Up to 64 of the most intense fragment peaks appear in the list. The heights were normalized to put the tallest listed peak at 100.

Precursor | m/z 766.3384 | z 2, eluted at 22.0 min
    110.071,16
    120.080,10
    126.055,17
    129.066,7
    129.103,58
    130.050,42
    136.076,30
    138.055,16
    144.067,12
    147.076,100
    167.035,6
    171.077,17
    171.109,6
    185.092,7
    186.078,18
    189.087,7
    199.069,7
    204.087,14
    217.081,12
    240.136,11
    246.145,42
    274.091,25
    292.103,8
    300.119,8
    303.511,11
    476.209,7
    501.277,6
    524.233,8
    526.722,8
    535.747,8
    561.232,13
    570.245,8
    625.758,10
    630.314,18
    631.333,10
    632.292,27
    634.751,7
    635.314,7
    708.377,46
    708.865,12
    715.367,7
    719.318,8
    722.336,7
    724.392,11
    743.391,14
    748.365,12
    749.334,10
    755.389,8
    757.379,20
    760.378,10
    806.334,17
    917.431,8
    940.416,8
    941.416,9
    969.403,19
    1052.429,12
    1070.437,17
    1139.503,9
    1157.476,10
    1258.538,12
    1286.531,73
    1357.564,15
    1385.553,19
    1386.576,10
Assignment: GRTMADSSYTSEVQ (99%)
Elemental formula: C61H98N18O26S
Explained intensity: 43%
Species: Homo sapiens
Neutral mass: 1530.662 Da
Order not shown by the fragments: G1-D6
Interpreted peaks: 147.076 [y1], 1286.531 [b12], 246.145 [y2], 130.050 [y1-NH3], 136.076 [Y immonium], 632.292 [b6], 969.403 [b9], 1070.437 [b10], 806.334 [b8], 1258.538 [a12], 1052.429 [b10-H2O], 1157.476 [b11], 941.416 [a9], 570.245 [b11-H2O(2+)], 719.318 [b7], 526.722 [b10-H2O(2+)], 476.209 [b9-H2O(2+)], 129.066 [y1-H2O]

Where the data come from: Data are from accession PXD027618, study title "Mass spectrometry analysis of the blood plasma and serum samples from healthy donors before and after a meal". Sampled organism(s): Homo sapiens. Healthy donors gave serum before a meal and 3, 5, 7 and 9 h after a meal to follow how microbiota-derived (non-human) peptides in the bloodstream change over time after food intake. Serum peptidomes were searched against a combined human and human-microbiota protein database. Proteolytic digestion was not part of the sample preparation. The experiment used Q Exactive HF as its mass spectrometer.